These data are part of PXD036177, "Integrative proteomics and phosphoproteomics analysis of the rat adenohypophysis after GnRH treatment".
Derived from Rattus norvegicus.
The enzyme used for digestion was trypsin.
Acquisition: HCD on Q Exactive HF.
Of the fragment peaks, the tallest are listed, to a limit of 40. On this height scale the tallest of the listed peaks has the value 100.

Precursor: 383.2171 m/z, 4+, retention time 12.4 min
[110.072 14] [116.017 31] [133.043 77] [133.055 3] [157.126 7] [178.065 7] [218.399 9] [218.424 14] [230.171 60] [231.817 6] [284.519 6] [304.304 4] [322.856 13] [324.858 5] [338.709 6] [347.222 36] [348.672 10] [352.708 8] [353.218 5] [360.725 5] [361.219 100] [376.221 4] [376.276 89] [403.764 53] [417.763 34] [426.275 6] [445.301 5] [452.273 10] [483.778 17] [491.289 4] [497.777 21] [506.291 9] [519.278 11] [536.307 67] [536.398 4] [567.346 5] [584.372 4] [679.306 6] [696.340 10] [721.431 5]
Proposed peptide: (tmt)-TRPHLC(cam)C(cam)K(tmt)
Certainty: 0.99
Calculated monoisotopic mass: 1528.8372 Da
Error: +1.4 ppm
Intensity explained: 66%
From protein: Extracellular matrix protein 1 (Ecm1, Q62894)
Residues: 275-282
Species: Rattus norvegicus
Annotated peaks:
* 110.072 = imm. H
* 133.043 = imm. C(cam)
* 230.171 = cleaved tag
* 348.672 = y3^2+
* 352.708 = b4-17^2+
* 361.219 = b4^2+
* 376.276 = y1
* 417.763 = b5^2+
* 497.777 = b6^2+
* 519.278 = y2-17
* 536.307 = y2
* 567.346 = b3-17
* 584.372 = b3
* 679.306 = y3-17
* 696.340 = y3
* 721.431 = b4